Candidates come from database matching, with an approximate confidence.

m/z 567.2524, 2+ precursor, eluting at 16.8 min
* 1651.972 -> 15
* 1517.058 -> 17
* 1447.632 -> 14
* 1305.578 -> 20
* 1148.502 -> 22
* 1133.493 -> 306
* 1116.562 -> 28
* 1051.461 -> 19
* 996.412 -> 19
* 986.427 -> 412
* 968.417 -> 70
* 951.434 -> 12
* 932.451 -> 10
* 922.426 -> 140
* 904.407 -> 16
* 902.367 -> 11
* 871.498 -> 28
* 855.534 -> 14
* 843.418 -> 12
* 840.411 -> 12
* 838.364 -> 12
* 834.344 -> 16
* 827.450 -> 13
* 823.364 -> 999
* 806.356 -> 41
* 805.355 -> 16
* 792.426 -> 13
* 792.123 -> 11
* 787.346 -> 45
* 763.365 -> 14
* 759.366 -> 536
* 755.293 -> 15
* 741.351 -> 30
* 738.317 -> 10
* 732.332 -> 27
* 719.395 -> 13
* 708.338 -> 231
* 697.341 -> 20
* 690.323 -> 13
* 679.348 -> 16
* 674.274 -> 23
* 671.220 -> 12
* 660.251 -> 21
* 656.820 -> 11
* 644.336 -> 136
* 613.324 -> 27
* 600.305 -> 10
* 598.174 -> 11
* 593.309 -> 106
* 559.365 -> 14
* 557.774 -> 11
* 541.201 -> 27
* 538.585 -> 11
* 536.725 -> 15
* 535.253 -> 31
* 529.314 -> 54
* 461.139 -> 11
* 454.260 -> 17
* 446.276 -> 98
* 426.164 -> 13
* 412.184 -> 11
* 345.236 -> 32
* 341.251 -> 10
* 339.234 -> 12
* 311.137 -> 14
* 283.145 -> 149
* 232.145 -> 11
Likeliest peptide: FYDDM(ox)TLGR (prob. 0.99)
Elemental formula: C49H72N12O17S; Mass error: +3.8 ppm; Matched intensity: 81%; Cleavages seen: 6 of 8; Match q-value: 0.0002; Specificity: one end was not made by the enzyme; Residues whose order the peaks leave open: T6-L7, G8-R9
Peak annotations: y2 (232.15) | y4 (446.28) | y5 (593.31) | y6 (708.34) | y7 (823.36) | y7^2 (412.18) | y8 (986.43) | b2 (311.14) | b3 (426.16) | b4 (541.20) | b7 (902.37) | y5-CH4SO (529.31) | y6-CH4SO (644.34) | y6-H2O (690.32) | y7-CH4SO (759.37) | y7-H2O (805.36) | y8-CH4SO (922.43) | y8-H2O (968.42) | b7-CH4SO (838.36) | a2 (283.15) | precursor-CH4SO^2 (535.25) | precursor (1133.49)

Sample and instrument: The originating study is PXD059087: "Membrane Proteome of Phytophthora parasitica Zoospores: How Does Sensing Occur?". Sample source (organism): Phytophthora nicotianae. Conditions of this sample: material: zoospore flagella membrane fraction; time: zoospore stage; medium: V8 liquid medium, then 2% water agar for 7 days, zoospores released in water; extract: membrane-enriched (Mem-PER), SDS-PAGE gel band in-gel tryptic digest. enzyme=trypsin. MS used: timsTOF Pro.